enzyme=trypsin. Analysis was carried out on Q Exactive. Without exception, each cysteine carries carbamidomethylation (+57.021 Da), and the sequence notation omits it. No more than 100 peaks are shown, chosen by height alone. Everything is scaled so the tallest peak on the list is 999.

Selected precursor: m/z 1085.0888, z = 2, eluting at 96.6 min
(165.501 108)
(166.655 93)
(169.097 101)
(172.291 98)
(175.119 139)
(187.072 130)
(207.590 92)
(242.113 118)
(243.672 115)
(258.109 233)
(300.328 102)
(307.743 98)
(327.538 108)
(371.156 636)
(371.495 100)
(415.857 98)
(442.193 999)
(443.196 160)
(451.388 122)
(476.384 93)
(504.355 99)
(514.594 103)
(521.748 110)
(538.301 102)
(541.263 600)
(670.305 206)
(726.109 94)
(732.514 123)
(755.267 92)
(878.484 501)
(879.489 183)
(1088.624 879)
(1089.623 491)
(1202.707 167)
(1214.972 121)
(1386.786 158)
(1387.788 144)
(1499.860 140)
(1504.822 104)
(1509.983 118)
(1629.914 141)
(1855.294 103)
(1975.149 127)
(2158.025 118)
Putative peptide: (+42.01)-AAGEAVELGQLPIPHLENLR (prob. 90%)
Modified residues: acetylation on the N-terminus | Calculated monoisotopic mass: 2168.1590 Da | Error: +1.9 ppm | Share of listed intensity explained: 65% | Order not fixed by the main ion series: A1-G3, G9-L11, P12-I13, P14-L19
Fragment matches:
ion	m/z
y1	175.12
y7	878.48
y9	1088.62
y12	1386.79
y13	1499.86
b3	242.11
b4	371.16
b5	442.19
b6	541.26
b7	670.31
internal GE	187.07
internal AGE	258.11
b5 M+1	443.20
y7 M+1	879.49
y9 M+1	1089.62
y12 M+1	1387.79